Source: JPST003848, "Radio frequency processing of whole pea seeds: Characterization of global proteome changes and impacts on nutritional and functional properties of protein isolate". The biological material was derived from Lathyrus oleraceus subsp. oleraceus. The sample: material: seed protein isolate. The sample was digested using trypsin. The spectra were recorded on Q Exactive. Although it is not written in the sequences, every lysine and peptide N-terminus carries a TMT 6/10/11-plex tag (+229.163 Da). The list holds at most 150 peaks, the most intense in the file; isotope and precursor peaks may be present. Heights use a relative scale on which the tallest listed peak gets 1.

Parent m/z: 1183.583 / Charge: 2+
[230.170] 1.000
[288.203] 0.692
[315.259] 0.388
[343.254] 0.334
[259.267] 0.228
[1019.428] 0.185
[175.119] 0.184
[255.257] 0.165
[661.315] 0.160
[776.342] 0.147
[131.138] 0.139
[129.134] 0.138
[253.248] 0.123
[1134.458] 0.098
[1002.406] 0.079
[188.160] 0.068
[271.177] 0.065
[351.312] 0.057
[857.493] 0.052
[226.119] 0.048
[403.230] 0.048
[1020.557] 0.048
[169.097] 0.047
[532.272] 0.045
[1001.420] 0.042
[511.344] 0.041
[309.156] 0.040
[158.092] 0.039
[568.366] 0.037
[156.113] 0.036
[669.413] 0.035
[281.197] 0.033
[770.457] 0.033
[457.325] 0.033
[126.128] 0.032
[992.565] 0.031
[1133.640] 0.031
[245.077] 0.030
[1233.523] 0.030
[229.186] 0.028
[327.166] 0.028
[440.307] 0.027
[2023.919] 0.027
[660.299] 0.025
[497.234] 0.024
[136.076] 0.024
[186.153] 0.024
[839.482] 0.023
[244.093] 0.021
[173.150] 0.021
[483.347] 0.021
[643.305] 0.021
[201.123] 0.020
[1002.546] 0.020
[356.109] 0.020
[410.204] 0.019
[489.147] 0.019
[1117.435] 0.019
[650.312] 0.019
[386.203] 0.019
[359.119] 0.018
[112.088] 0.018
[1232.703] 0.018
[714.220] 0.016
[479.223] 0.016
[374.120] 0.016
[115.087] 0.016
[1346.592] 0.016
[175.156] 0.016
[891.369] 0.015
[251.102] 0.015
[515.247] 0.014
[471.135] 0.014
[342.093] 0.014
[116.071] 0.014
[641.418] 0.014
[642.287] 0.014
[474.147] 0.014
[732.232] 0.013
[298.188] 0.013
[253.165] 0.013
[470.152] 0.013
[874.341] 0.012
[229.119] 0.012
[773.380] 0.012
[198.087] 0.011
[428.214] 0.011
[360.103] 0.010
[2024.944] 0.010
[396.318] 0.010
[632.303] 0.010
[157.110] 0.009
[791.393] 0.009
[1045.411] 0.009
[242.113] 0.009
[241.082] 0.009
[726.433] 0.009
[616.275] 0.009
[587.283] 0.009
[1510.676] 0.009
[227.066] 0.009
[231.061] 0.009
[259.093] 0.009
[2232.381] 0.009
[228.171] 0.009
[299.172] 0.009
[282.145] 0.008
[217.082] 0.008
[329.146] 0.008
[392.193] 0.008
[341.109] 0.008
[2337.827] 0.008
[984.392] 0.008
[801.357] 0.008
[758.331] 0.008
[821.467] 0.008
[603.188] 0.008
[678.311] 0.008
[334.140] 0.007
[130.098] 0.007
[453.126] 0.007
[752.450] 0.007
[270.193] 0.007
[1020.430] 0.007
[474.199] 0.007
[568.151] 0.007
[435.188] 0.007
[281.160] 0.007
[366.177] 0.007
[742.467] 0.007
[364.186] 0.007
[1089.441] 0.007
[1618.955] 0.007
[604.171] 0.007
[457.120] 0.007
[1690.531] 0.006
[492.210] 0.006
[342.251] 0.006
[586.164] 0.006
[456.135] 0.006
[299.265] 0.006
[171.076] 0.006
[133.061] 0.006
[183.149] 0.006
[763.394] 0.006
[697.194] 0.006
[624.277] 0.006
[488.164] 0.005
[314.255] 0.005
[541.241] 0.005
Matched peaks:
* 175.119 = y1
* 288.203 = y2
* 403.230 = y3
* 532.272 = y4
* 661.315 = y5
* 776.342 = y6
* 891.369 = y7
* 1019.428 = y8
* 1134.458 = y9
* 1233.523 = y10
* 2023.919 = y18
* 343.254 = b1
* 440.307 = b2
* 511.344 = b3
* 568.366 = b4
* 669.413 = b5
* 770.457 = b6
* 857.493 = b7
* 1020.557 = b8
* 1133.640 = b9
* 1232.703 = b10
* 157.110 = y1-H2O
* 158.092 = y1-NH3
* 270.193 = y2-H2O
* 271.177 = y2-NH3
* 386.203 = y3-NH3
* 515.247 = y4-NH3
* 643.305 = y5-H2O
* 758.331 = y6-H2O
* 874.341 = y7-NH3
* 1001.420 = y8-H2O
* 1002.406 = y8-NH3
* 1117.435 = y9-NH3
* 752.450 = b6-H2O
* 839.482 = b7-H2O
* 1002.546 = b8-H2O
* 315.259 = a1
* 483.347 = a3
* 641.418 = a5
* 742.467 = a6
* 992.565 = a8
* 169.097 = int. PA
* 201.123 = int. DL-CO
* 217.082 = int. DE-CO
* 226.119 = int. PAG
* 227.066 = int. DE-H2O
* 229.119 = int. DL
* 231.061 = int. DD
* 241.082 = int. EE-H2O
* 244.093 = int. N[Deamidated]Q
* 245.077 = int. DE
* 251.102 = int. SY
* 259.093 = int. EE
* 327.166 = int. PAGT
* 342.093 = int. DDE-H2O
* 356.109 = int. DEE-H2O
* 359.119 = int. N[Deamidated]QD
* 360.103 = int. DDE
* 364.186 = int. SYL
* 374.120 = int. DEE
* 428.214 = int. PAGTT
* 474.147 = int. N[Deamidated]QDD
* 488.164 = int. QDDE
* 489.147 = int. DDEE
* 112.088 = Imm-R-NH3
* 136.076 = Imm-Y
* 230.170 = tag ion
* 126.128 = tag reporter
* 129.134 = tag reporter
* 131.138 = tag reporter
* 1020.430 = y8 13C
Shortlist: {"IPAGTTSYLVN[Deamidated]QDDEEDLR": "50%", "LPAGTTSYLVN[Deamidated]QDDEEDLR": "50%"}
The I/L forms fit the peaks equally well.